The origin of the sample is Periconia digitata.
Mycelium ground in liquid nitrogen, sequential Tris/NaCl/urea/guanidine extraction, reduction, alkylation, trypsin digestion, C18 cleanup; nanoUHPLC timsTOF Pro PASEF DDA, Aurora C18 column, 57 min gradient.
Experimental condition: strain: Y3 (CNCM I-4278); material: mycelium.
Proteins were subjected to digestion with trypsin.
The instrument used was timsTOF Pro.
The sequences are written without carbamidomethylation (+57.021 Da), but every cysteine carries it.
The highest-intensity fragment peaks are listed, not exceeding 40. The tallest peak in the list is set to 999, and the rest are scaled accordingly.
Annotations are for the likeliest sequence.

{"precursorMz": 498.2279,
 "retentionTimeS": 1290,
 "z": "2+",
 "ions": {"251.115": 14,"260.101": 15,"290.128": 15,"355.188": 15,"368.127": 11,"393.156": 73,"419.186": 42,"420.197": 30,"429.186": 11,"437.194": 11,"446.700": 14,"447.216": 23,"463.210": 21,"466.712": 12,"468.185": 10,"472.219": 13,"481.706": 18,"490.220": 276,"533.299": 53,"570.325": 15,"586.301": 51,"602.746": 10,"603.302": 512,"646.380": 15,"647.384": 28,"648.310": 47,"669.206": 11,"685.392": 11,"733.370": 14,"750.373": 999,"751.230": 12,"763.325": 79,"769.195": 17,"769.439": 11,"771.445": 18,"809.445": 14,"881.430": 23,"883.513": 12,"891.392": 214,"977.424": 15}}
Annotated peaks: 419.186 = y3 +EDR; 490.220 = y4 +A; 603.302 = y5 +L; 750.373 = y6 +F; 393.156 = b3 +NMF; 472.219 = y4-H2O
Sequence: NMFLAEDR 99%
Mods: none | Precursor error: -13.0 ppm | Explained intensity: 68% | Protein match: Chitin synthase (PDIGIT_LOCUS3280, A0A9W4U8R6) | Measured neutral mass: 994.441 Da | Order taken from the database: N1-M2, E6-R8